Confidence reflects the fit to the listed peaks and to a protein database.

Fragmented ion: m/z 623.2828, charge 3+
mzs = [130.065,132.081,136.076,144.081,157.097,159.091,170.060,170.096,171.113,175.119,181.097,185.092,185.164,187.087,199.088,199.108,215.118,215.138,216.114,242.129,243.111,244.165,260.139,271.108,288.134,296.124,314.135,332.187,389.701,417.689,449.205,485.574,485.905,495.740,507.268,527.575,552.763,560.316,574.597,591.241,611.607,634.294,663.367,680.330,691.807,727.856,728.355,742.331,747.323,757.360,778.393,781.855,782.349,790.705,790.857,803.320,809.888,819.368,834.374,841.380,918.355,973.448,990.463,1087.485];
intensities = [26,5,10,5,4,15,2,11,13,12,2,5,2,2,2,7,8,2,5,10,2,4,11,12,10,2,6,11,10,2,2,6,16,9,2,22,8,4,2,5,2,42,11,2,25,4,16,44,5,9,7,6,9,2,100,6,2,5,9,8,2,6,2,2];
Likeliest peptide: WTPTDYNPDDFANRR, near certain
Elemental formula: C82H114N24O27; Calculated mass: 1866.8285 Da; Bonds covered: 10 of 14; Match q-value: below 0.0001
Identified fragments:
y1: 175.12
y5: 663.37
y5(2+): 332.19
y6: 778.39
y6(2+): 389.70
y8(2+): 495.74
y9(2+): 552.76
y10(2+): 634.29
y11(2+): 691.81
y12(2+): 742.33
y13(2+): 790.86
y13(3+): 527.58
y14(2+): 841.38
b2: 288.13
y8-NH3: 973.45
y9-NH3: 1087.49
y13-H2O(2+): 781.86
y13-NH3(2+): 782.35
a2: 260.14
internal TP-CO: 171.11
internal TP-H2O: 181.10
internal TP: 199.11
internal PTD-H2O: 296.12
internal PTD: 314.14
internal PTDYN: 591.24
imm(Y): 136.08
imm(W): 159.09

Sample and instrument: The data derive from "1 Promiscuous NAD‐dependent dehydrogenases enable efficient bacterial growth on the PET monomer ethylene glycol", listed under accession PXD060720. The sample material stems from Paracoccus denitrificans SD1. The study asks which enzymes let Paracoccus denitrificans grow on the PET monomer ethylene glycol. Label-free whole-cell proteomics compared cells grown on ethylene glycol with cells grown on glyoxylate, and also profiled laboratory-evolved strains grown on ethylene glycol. Experimental condition: material: cells. Digestion was done with trypsin. The peptide ions were fragmented by HCD; the mass spectrometer was Orbitrap Exploris 480.